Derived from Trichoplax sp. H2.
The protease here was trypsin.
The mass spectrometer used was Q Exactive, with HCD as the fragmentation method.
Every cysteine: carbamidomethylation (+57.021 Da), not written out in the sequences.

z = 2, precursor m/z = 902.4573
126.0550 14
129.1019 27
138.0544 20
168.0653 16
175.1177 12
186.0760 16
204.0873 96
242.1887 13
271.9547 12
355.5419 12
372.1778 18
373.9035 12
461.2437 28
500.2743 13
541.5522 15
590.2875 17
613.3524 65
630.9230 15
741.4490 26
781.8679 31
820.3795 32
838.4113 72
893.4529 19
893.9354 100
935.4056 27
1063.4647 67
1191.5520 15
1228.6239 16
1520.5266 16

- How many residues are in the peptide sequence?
  Peptide length = 15 residues.

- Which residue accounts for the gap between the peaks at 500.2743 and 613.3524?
  Delta = 113.0781; match: leucine or isoleucine (L/I) (residue mass 113.0841).

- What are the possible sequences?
  KLEELKQDTEEANTR (confidence 99%)

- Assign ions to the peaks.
  175.1177 (y1) | 242.1887 (b2) | 372.1778 (internal-LEE) | 461.2437 (y4) | 500.2743 (b4) | 590.2875 (y5) | 613.3524 (b5) | 741.4490 (b6) | 781.8679 (y13 2+) | 820.3795 (y7) | 838.4113 (y14 2+) | 893.4529 (precursor-H2O 2+) | 893.9354 (precursor-NH3 2+) | 935.4056 (y8) | 1063.4647 (y9) | 1191.5520 (y10)

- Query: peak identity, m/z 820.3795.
  The peak at m/z 820.3795 is the ion y7, which here means the last 7 residues (TEEANTR), charge 1+.

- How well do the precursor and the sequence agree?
  We calculate m/z 902.4578, so the error is -0.5 ppm.